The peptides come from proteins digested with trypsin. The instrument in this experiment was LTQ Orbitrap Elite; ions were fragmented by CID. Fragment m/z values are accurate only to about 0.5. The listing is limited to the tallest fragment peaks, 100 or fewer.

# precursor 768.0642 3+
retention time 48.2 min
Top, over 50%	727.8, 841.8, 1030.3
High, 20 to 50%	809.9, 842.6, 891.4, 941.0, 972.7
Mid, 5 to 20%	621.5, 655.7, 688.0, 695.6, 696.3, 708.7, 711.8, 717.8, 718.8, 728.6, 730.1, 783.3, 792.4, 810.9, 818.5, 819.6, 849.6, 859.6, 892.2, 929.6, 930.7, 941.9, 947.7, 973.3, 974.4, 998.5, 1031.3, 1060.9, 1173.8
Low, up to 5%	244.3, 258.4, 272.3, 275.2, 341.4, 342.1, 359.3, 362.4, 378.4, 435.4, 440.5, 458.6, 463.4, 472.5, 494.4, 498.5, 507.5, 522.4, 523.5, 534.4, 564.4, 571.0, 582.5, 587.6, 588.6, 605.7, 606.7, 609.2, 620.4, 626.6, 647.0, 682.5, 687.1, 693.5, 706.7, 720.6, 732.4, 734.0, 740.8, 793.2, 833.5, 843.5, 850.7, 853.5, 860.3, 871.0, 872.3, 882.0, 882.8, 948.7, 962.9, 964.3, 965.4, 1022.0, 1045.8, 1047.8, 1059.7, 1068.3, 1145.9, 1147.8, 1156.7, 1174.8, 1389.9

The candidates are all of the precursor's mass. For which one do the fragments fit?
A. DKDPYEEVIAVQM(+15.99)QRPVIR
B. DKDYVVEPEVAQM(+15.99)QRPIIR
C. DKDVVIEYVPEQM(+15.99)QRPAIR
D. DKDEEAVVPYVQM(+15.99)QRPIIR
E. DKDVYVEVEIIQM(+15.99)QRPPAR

B
Tally of matched b and y ions: 7 for A, 18 for B, 9 for C, 11 for D and 16 for E.

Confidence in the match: 99%
Peak assignments: 498.5 y4; 929.6 y7; 727.8 y12++; 792.4 y13++; 841.8 y14++; 891.4 y15++; 972.7 y16++; 1030.3 y17++; 730.1 y18+++; 621.5 b5; 783.3 y13-H2O++ or y13-NH3++; 930.7 y7 M+1